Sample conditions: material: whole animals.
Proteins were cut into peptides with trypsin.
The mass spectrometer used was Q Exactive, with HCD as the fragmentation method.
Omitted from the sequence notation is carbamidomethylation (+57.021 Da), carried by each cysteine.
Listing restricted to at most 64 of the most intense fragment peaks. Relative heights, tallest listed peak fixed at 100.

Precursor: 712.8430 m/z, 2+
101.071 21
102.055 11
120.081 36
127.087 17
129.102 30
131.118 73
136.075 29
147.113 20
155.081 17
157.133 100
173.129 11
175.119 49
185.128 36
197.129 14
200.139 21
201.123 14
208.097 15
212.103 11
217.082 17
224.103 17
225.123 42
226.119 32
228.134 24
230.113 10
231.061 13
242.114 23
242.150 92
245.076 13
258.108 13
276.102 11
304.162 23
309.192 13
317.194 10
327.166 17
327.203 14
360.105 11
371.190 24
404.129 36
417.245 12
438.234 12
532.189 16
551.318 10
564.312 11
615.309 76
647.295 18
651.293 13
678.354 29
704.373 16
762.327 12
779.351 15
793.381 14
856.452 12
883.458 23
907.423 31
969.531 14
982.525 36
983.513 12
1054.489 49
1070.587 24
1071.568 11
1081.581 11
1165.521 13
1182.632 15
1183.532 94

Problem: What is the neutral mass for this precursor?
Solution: Mass (neutral) 1423.671 Da, computed as (m/z − 1.00728) × 2.

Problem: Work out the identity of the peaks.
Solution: y1+ +R (175.119), y2+ +E (304.162), y3+ +I (417.245), y4+ +F (564.312), y5+ +N (678.354), y6+ +D (793.381), y7+ +N (907.423), y8+ +F (1054.489), y9+ +E (1183.532), b2+ +LQ (242.150), b3+ +E (371.190), y9-H2O+ (1165.521), y10-H2O++ (647.295), b2-NH3+ (225.123), Imm-Q (101.071), Imm-E (102.055), Imm-F (120.081)

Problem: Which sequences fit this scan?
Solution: LQEFNDNFIER (confident)
Likely interfering peptide: GPSLTIQIPQENK, 2+, precursor 712.89. Ions: y1+ (147.113), b2+ (155.081), b3+ (242.114), y5+ (615.309), y7+ (856.452), y8+ (969.531), y9+ (1070.587)